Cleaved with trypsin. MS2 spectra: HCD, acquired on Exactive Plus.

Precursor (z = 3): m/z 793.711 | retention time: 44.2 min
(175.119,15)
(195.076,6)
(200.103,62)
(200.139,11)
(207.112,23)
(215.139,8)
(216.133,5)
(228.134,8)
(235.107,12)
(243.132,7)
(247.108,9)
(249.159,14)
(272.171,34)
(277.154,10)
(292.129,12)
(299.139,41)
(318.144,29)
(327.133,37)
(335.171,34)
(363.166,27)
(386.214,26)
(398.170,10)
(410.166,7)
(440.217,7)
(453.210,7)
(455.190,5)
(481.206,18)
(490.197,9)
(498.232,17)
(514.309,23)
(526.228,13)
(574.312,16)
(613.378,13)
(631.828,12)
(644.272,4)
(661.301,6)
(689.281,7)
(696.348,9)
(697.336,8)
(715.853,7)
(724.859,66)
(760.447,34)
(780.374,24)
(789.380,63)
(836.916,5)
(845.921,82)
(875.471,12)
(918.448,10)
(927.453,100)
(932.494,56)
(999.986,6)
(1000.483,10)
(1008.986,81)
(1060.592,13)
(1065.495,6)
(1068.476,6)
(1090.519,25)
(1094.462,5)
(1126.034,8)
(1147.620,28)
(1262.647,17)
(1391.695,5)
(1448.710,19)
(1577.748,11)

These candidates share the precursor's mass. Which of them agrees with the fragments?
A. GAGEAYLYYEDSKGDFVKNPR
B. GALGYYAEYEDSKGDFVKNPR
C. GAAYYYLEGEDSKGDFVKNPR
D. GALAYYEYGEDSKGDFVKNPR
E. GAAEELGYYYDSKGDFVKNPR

Answer: C
Per candidate, the matched b and y ions number 16 for A, 16 for B, 27 for C, 18 for D and 16 for E.

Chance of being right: 99%
Interpreted peaks:
| m/z | ion |
|---|---|
| 175.12 | y1 |
| 200.10 | b3 |
| 207.11 | AY-CO internal |
| 215.14 | LE-CO internal |
| 216.13 | SK internal |
| 235.11 | AY internal |
| 243.13 | LE internal |
| 249.16 | YL-CO internal |
| 272.17 | y2 |
| 277.15 | YL internal |
| 299.14 | YY-CO internal |
| 327.13 | YY internal |
| 335.17 | a4 |
| 363.17 | b4 |
| 386.21 | y3 |
| 398.17 | AYY internal |
| 440.22 | YYL internal |
| 490.20 | YYY internal |
| 498.23 | a5 |
| 514.31 | y4 |
| 526.23 | b5 |
| 574.31 | y10++ |
| 613.38 | y5 |
| 631.83 | y11++ |
| 696.35 | y12++ |
| 715.85 | y13-H2O++ |
| 724.86 | y13++ |
| 760.45 | y6 |
| 780.37 | y14-H2O++ |
| 789.38 | y14++ |
| 836.92 | y15-H2O++ |
| 845.92 | y15++ |
| 875.47 | y7 |
| 918.45 | y16-H2O++ |
| 927.45 | y16++ |
| 932.49 | y8 |
| 999.99 | y17-H2O++ |
| 1000.48 | y17-H2O++ M+1 |
| 1008.99 | y17++ |
| 1060.59 | y9 |
| 1090.52 | y18++ |
| 1126.03 | y19++ |
| 1147.62 | y10 |
| 1262.65 | y11 |
| 1391.70 | y12 |
| 1448.71 | y13 |
| 1577.75 | y14 |